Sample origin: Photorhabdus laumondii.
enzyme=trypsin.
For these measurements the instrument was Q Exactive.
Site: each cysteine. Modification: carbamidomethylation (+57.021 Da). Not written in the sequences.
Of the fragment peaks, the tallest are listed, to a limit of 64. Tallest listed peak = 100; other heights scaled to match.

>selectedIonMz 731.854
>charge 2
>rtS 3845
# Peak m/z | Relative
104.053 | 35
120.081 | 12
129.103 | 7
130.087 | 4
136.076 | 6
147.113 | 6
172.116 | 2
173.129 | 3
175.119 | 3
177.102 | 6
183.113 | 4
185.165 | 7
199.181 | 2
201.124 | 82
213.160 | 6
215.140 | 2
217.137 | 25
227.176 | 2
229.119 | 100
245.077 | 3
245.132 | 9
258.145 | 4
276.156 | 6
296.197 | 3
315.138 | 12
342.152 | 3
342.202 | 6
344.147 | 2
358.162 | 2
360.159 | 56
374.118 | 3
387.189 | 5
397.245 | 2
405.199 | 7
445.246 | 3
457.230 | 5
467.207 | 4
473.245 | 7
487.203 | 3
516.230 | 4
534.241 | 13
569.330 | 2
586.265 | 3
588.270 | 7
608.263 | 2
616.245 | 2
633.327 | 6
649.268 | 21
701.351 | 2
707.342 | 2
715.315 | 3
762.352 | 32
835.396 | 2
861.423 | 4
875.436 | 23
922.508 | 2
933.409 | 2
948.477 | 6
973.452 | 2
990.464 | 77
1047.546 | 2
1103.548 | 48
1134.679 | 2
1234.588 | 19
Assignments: y1+ +K (147.113) | y2+ +E (276.156) | y3+ +E (405.199) | y4+ +E (534.241) | y5+ +D (649.268) | y6+ +L (762.352) | y7+ +I (875.436) | y8+ +D (990.464) | y9+ +I (1103.548) | y10+ +M (1234.588) | b2+ +DL (229.119) | b3+ +M (360.159) | b4+ +I (473.245) | b5+ +D (588.270) | b6+ +I (701.351) | y1-H2O+ (129.103) | y1-NH3+ (130.087) | y2-H2O+ (258.145) | y3-H2O+ (387.189) | y4-H2O+ (516.230) | b3-H2O+ (342.152) | a2+ (201.124) | a4+ (445.246) | internal IL-CO (199.181) | internal LM-CO (217.137) | internal IL (227.176) | internal DE (245.077) | internal LM (245.132) | internal IDI (342.202) | internal LDE (358.162) | internal DEE (374.118) | internal DILD (457.230) | internal LDEE (487.203) | imm M (104.053)
Suggested sequence: DLMIDILDEEEK (secure)
Calculated mass: 1461.6909 Da
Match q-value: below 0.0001
Protein: Bacterioferritin (GPY51_20890, A0A6L9JWA3)
Location: 118-129